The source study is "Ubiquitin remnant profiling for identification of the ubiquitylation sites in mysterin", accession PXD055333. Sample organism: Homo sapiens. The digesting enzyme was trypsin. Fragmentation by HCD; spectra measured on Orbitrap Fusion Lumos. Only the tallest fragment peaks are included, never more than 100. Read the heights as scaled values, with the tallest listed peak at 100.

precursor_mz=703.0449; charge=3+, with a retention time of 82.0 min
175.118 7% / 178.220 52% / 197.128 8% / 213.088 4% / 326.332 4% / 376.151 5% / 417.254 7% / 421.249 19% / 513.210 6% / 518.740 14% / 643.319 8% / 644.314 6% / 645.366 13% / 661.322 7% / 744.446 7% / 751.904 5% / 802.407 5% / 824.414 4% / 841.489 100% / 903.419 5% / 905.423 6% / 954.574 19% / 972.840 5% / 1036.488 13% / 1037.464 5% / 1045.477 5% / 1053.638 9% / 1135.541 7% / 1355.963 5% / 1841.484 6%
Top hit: QNASFLYETVLPVVEK(gg)R [0.99]
Formula: C95H151N25O29
Theoretical neutral mass: 2106.1110 Da
Mass error: +0.9 ppm
Intensity explained: 64%
Taxon: Homo sapiens
Assignments:
175.118 y1
417.254 y2
645.366 y4
744.446 y5
841.489 y6
421.249 y6 2+
954.574 y7
1053.638 y8
661.322 b6
643.319 b6-H2O
644.314 b6-NH3
1036.488 b9-H2O
1037.464 b9-NH3
1135.541 b10-H2O
197.128 int. PV